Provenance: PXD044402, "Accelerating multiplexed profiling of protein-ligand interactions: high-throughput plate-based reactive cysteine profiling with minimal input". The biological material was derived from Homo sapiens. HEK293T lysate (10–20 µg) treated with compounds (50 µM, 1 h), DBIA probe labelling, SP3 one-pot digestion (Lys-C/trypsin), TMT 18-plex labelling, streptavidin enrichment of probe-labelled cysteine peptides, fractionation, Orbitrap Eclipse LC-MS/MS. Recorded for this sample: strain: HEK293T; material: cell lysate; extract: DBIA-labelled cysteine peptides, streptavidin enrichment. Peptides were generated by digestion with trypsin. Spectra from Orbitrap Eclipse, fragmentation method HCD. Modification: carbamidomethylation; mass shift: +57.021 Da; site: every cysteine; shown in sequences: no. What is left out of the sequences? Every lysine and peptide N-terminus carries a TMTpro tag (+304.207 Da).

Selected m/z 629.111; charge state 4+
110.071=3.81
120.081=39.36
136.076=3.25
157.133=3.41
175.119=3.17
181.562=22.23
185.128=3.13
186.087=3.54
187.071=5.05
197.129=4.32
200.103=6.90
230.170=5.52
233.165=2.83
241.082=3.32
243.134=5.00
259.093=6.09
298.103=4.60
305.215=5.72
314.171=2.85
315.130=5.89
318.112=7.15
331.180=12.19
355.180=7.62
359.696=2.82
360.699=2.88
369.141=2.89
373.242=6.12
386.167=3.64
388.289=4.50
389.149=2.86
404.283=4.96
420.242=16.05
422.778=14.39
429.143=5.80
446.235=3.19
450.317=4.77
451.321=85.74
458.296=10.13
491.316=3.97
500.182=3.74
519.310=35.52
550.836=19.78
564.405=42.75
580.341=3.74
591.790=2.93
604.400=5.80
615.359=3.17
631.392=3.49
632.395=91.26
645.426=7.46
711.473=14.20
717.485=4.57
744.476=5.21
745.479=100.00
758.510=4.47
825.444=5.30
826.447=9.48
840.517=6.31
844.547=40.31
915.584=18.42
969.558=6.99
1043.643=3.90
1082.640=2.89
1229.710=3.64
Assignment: DVLLVAQGEMALEEFLK
Match probability: 0.99
Mods: only the fixed ones
Molecular formula: C102[13C]14H191N21[15N]4O33S
Calculated mass: 2512.4108 Da
Share of listed intensity explained: 76%
Bonds covered: 14 of 16
Precursor neutral mass: 2512.415 Da
Stretches of unproven order: G8-E9, M10-A11
Identified fragments:
110.071=3.81 ?
120.081=39.36 imm F
136.076=3.25 ?
157.133=3.41 internal AL-CO
175.119=3.17 ?
181.562=22.23 ?
185.128=3.13 internal AL
186.087=3.54 internal QG
187.071=5.05 internal GE
197.129=4.32 ?
200.103=6.90 internal AQ
230.170=5.52 ?
233.165=2.83 ?
241.082=3.32 internal EE-H2O
243.134=5.00 internal LE
259.093=6.09 internal EE
298.103=4.60 ?
305.215=5.72 tag ion
314.171=2.85 internal ALE
315.130=5.89 internal QGE
318.112=7.15 internal GEM
331.180=12.19 ?
355.180=7.62 ?
359.696=2.82 ?
360.699=2.88 ?
369.141=2.89 ?
373.242=6.12 ?
386.167=3.64 internal AQGE
388.289=4.50 ?
389.149=2.86 internal GEMA
404.283=4.96 ?
420.242=16.05 b1
422.778=14.39 ?
429.143=5.80 ?
446.235=3.19 ?
450.317=4.77 ?
451.321=85.74 y1
458.296=10.13 ?
491.316=3.97 a2
500.182=3.74 ?
519.310=35.52 b2
550.836=19.78 ?
564.405=42.75 y2
580.341=3.74 ?
591.790=2.93 ?
604.400=5.80 a3
615.359=3.17 ?
631.392=3.49 ?
632.395=91.26 b3
645.426=7.46 ?
711.473=14.20 y3
717.485=4.57 a4
744.476=5.21 ?
745.479=100.00 b4
758.510=4.47 ?
825.444=5.30 ?
826.447=9.48 y12-H2O++
840.517=6.31 y4
844.547=40.31 b5
915.584=18.42 b6
969.558=6.99 y5
1043.643=3.90 b7
1082.640=2.89 y6
1229.710=3.64 b9